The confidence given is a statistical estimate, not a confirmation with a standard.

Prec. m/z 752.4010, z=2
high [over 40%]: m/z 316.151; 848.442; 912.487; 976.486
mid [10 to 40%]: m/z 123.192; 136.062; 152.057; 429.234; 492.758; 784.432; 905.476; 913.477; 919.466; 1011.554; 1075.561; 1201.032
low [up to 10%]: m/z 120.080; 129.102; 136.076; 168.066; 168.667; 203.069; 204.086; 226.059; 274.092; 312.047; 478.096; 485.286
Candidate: SDLLVGAPM(+15.99)QSTIR - 0.90
Mods: oxidation on M9
Elemental formula: C63H110N18O22S
Calculated monoisotopic mass: 1502.7763 Da
Mass error: +7.4 ppm
Matched intensity: 64%
From protein: Integrin alpha-4 (ITGA4, P13612)
Location: 321-334
Organism: Homo sapiens
Order taken from the database: S1-D2, P8-R14
Fragment assignments:
  848.442 y7
  919.466 y8
  976.486 y9
  1075.561 y10
  203.069 b2
  316.151 b3
  429.234 b4
  784.432 y7-CH4SO
  912.487 y9-CH4SO
  1011.554 y10-CH4SO

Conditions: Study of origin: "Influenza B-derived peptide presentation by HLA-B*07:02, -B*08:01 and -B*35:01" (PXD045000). Organism(s): Homo sapiens. Conditions of this sample: strain: C1R.B*35:01; material: B-lymphoblastoid cells; genotype: transfected with HLA-B*35:01; treatment: uninfected; extract: HLA class I peptides immunopurified with W6/32 antibody; fraction: pool 1. Prep note: protease digestion skipped. Data acquired on Q Exactive.